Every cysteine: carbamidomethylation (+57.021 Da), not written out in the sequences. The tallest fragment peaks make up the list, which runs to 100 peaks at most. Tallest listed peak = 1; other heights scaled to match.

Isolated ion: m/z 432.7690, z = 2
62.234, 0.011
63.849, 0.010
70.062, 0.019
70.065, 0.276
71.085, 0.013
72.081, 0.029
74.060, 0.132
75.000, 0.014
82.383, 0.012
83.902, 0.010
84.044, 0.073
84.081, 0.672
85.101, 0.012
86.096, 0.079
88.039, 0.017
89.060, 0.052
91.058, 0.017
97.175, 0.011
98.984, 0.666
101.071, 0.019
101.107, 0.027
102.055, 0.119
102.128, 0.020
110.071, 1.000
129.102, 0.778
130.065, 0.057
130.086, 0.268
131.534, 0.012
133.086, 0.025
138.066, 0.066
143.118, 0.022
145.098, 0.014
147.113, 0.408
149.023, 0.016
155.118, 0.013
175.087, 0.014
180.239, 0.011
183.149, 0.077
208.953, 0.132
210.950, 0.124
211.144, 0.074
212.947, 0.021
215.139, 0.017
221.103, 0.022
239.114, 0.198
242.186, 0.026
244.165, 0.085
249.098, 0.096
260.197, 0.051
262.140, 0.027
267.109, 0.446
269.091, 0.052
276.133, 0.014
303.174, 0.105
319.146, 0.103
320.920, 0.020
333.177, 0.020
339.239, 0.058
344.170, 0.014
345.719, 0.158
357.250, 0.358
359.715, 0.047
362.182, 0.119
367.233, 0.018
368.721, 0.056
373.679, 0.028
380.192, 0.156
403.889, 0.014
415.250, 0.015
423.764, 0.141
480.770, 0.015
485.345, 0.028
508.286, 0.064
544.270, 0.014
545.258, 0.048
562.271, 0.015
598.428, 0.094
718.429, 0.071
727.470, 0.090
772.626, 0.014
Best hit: HEIKPLK (0.99)
Modified residues: none | Formula: C40H69N11O10 | Mass error: +0.6 ppm | Explained intensity: 72% | Backbone bonds with an ion: 6 of 6 | Stretches of unproven order: none
Interpreted peaks: 110.071 = Imm-H, 129.102 = y1-H2O, 84.081 = Imm-K-NH3, 267.109 = b2, 147.113 = y1, 357.250 = y3, 70.065 = Imm-P, 130.086 = y1-NH3, 239.114 = a2, 380.192 = b3, 423.764 = precursor-H2O^2, 362.182 = b3-H2O, 102.055 = Imm-E, 303.174 = b5^2, 249.098 = b2-H2O, 598.428 = y5, 727.470 = y6, 86.096 = Imm-L/I, 183.149 = PL-CO internal, 211.144 = PL internal, 84.044 = Imm-E-H2O, 718.429 = b6, 508.286 = b4, 339.239 = y3-H2O, 260.197 = y2, 359.715 = b6^2, 485.345 = y4, 101.107 = Imm-K, 242.186 = y2-H2O

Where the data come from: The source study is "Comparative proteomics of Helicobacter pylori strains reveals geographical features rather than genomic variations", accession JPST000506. Conditions of this sample: organism: Helicobacter pylori. Enzymatic digestion was performed using trypsin.